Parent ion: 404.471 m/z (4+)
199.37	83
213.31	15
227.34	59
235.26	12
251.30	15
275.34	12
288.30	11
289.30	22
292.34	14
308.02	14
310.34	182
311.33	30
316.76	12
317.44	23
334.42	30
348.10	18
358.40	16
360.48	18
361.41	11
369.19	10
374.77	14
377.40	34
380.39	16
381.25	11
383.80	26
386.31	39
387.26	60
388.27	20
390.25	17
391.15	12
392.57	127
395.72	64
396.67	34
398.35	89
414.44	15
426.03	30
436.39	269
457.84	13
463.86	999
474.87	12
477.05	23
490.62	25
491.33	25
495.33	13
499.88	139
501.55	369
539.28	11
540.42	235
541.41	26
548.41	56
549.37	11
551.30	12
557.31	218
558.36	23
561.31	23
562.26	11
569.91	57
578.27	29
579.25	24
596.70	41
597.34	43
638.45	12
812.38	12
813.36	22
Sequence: LLLHWGVEGGKDYK, secure, 98%
Modifications: none
Formula: C76H115N19O20
Calculated mass: 1613.8566 Da
Intensity explained: 51%
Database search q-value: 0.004
Source protein: Uncharacterized protein (CHLRE_07g319300v5, A0A2K3DIY0)
Protein positions: 113-126
Peak assignments: 199.37: a2; 227.34: b2; 310.34: y2; 436.39: b12^3; 463.86: y12^3; 501.55: y13^3; 569.91: y10^2

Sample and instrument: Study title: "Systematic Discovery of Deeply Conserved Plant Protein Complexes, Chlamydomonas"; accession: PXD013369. The sample originates from Chlamydomonas reinhardtii. The proteins underwent trypsin digestion. Precursors were fragmented using CID. Fragment tolerance: 0.5 m/z.